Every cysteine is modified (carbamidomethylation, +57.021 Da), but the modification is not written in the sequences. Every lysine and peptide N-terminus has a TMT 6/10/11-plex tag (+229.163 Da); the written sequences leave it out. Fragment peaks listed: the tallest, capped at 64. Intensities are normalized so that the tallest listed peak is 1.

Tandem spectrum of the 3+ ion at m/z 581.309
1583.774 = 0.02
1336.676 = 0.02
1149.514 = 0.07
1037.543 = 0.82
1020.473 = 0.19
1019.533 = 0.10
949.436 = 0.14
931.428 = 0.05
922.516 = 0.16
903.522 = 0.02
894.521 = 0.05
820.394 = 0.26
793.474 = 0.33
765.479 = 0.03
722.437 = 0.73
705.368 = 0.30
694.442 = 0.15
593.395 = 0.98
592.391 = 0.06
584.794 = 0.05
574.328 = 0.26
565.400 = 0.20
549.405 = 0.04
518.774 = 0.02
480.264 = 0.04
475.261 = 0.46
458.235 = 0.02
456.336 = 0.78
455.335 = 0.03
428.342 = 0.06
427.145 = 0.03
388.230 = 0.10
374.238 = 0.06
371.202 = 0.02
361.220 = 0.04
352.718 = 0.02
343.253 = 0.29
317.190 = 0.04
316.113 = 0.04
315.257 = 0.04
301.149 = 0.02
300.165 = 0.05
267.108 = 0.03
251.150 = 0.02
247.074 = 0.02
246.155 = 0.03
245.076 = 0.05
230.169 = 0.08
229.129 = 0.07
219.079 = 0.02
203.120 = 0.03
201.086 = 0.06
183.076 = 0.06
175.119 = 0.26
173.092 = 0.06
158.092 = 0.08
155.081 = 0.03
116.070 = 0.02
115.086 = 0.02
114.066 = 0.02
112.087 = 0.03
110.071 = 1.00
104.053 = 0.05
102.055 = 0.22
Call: LIHEAEDMVSAAAR (confidence 99%)
PTMs: only the fixed ones; Chemical formula: C71[13C]4H125N20[15N]O24S; Explained intensity: 95%; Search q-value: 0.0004; Observed mass: 1740.905 Da
Labelled peaks:
mz,ion
102.055,E immonium
104.053,M immonium
110.071,H immonium
112.087,R-NH3 immonium
158.092,y1-NH3
173.092,internal EA-CO
175.119,y1
183.076,internal EA-H2O
201.086,internal EA
219.079,internal DM-CO
229.129,y2-NH3
230.169,tag ion
245.076,internal ED
246.155,y2
247.074,internal DM
251.150,internal IH
267.108,internal HE
300.165,y3-NH3
301.149,internal SAAA
315.257,a1
316.113,internal AED
317.190,y3
343.253,b1
352.718,b4-H2O²⁺
371.202,y4-NH3
388.230,y4
428.342,a2
456.336,b2
458.235,y5-NH3
475.261,y5
565.400,a3
574.328,y6
584.794,b8²⁺
593.395,b3
694.442,a4
705.368,y7
722.437,b4
765.479,a5
793.474,b5
820.394,y8
894.521,a6
922.516,b6
931.428,y9-H2O
949.436,y9
1019.533,b7-H2O
1020.473,y10
1037.543,b7
1149.514,y11
1336.676,b10-H2O

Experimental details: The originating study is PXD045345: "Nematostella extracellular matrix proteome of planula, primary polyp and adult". Source species: Nematostella vectensis. Conditions of this sample: material: decellularized mesoglea (extracellular matrix). Proteins were cut into peptides with trypsin. Instrument = Q Exactive.